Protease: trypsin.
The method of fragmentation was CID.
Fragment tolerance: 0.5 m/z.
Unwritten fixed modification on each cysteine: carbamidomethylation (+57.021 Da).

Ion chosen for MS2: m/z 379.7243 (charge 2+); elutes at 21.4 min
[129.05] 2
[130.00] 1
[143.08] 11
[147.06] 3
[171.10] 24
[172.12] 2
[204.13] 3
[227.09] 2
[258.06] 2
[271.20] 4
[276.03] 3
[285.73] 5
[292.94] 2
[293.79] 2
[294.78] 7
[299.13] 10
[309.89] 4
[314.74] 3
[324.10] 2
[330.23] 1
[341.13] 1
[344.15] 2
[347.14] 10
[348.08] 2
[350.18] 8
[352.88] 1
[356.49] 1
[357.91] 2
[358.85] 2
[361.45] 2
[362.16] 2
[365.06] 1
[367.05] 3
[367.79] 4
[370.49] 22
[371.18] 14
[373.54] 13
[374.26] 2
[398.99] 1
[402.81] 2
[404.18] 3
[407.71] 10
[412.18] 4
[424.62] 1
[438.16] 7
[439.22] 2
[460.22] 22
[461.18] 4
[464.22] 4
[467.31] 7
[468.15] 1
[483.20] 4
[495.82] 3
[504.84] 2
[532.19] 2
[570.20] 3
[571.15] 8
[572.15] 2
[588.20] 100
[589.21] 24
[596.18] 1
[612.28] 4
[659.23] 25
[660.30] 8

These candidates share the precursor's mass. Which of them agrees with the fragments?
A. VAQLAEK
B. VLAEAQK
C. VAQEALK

Best fit: A

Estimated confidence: high, 99%
Matched peaks: 588.20 y5, 659.23 y6, 589.21 y5 isotope, 171.10 b2, 460.22 y4, 370.49 prec-H2O++, 143.08 a2, 347.14 y3, 299.13 b3, 660.30 y6 isotope, 612.28 b6, 461.18 y4 isotope, 412.18 b4, 483.20 b5, 271.20 a3, 276.03 y2, 570.20 y5-H2O, 147.06 y1